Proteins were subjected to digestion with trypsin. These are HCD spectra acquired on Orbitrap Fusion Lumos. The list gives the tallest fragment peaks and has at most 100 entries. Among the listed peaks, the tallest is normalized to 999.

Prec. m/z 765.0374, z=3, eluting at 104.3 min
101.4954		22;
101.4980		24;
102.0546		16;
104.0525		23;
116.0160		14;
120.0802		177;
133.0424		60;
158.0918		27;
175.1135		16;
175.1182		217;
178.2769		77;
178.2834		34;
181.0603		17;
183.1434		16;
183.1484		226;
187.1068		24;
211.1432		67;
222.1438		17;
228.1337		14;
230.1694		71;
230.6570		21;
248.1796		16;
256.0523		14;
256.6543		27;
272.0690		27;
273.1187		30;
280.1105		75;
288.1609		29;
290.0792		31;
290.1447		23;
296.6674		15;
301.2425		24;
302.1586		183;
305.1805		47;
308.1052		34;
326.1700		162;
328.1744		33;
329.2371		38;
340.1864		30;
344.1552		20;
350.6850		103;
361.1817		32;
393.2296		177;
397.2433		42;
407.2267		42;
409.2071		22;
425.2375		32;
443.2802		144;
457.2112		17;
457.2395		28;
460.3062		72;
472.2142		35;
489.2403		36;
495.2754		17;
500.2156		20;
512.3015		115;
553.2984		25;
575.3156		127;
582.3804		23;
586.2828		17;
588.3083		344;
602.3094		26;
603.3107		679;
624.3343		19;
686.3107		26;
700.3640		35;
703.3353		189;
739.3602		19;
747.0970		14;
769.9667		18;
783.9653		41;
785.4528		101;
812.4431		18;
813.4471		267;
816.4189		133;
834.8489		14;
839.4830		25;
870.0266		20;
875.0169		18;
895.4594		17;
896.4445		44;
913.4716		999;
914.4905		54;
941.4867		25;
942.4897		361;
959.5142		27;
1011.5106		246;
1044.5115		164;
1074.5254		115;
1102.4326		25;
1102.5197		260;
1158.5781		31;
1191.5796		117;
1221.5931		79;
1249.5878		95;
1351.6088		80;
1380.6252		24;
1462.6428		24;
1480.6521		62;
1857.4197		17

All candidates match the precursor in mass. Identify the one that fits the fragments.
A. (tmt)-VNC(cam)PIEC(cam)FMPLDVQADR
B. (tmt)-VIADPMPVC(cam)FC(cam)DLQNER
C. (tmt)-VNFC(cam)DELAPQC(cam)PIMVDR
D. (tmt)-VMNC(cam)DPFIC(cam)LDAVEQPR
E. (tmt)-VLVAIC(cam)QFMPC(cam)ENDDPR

(A)
Matched b and y fragment ions: 22 for A, 2 for B, 4 for C, 2 for D and 2 for E.

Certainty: confident
Ion assignments:
| m/z | ion |
|---|---|
| 102.0546 | immonium E |
| 104.0525 | immonium M |
| 120.0802 | immonium F |
| 133.0424 | immonium C(cam) |
| 158.0918 | y1-NH3 |
| 175.1182 | y1 |
| 183.1484 | int PI-CO |
| 211.1432 | int PI |
| 228.1337 | int VQ |
| 230.1694 | whole tag |
| 272.0690 | int EC(cam)-H2O |
| 273.1187 | y2-NH3 |
| 280.1105 | int C(cam)F-CO |
| 290.0792 | int EC(cam) |
| 290.1447 | y2 |
| 301.2425 | a1 |
| 308.1052 | int C(cam)F |
| 326.1700 | int PLD |
| 329.2371 | b1 |
| 340.1864 | int PIE |
| 344.1552 | y3-NH3 |
| 361.1817 | y3 |
| 425.2375 | int PLDV |
| 443.2802 | b2 |
| 457.2112 | int MPLD |
| 457.2395 | y8^2+ |
| 472.2142 | y4-NH3 |
| 489.2403 | y4 |
| 500.2156 | int C(cam)PIE |
| 553.2984 | int PLDVQ |
| 575.3156 | a3 |
| 586.2828 | b3-NH3 |
| 588.3083 | y5 |
| 603.3107 | b3 |
| 624.3343 | int PLDVQA |
| 686.3107 | y6-NH3 |
| 700.3640 | b4 |
| 703.3353 | y6 |
| 785.4528 | a5 |
| 813.4471 | b5 |
| 816.4189 | y7 |
| 895.4594 | y8-H2O |
| 896.4445 | y8-NH3 |
| 913.4716 | y8 |
| 914.4905 | a6 |
| 942.4897 | b6 |
| 1044.5115 | y9 |
| 1074.5254 | a7 |
| 1102.5197 | b7 |
| 1191.5796 | y10 |
| 1221.5931 | a8 |
| 1249.5878 | b8 |
| 1351.6088 | y11 |
| 1380.6252 | b9 |
| 1462.6428 | y12-H2O |
| 1480.6521 | y12 |